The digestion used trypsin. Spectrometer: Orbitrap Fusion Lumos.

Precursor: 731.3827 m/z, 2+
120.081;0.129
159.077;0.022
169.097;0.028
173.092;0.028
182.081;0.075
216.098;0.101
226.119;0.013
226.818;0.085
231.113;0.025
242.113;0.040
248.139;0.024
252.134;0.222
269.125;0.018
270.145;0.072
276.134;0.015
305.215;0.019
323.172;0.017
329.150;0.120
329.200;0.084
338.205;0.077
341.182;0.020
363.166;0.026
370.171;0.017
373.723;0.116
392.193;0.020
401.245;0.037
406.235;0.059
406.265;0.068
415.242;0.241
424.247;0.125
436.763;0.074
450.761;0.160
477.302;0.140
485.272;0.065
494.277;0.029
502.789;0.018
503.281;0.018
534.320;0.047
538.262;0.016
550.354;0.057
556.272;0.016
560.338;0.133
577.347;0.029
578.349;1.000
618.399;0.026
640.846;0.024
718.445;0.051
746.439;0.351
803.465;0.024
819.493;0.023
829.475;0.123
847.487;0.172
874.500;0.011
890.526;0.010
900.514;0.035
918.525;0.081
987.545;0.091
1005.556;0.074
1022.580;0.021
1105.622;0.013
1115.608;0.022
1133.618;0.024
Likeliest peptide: (+304.21)-TATPATASQFY
Posterior probability: 99%
Also possible: -
Chemical formula: C60[13C]7H101N13[15N]2O21 | Precursor mass error: +2.5 ppm | Explained intensity: 69% | Precursor neutral mass: 1460.751 Da | Specificity: one end was not made by the enzyme
Assigned peaks: {"b3": 578.349, "b5": 746.439, "int. ATP-H2O": 252.134, "b6": 847.487, "b2": 477.302, "b3-H2O": 560.338, "imm(F)": 120.081, "b6-H2O": 829.475, "y2": 329.150, "int. SQ": 216.098, "b8-H2O": 987.545, "b7": 918.525, "y1": 182.081, "b8": 1005.556, "int. ATP": 270.145, "b1": 406.265, "a3": 550.354, "a5": 718.445, "b7-H2O": 900.514, "int. AT": 173.092, "int. PA": 169.097, "int. SQF": 363.166, "b9": 1133.618, "int. QF-CO": 248.139, "a6": 819.493, "b9-H2O": 1115.608, "int. AS": 159.077, "int. ATPA": 341.182, "whole tag": 305.215, "int. PATASQ": 556.272, "int. QF": 276.134, "a9": 1105.622, "a7": 890.526}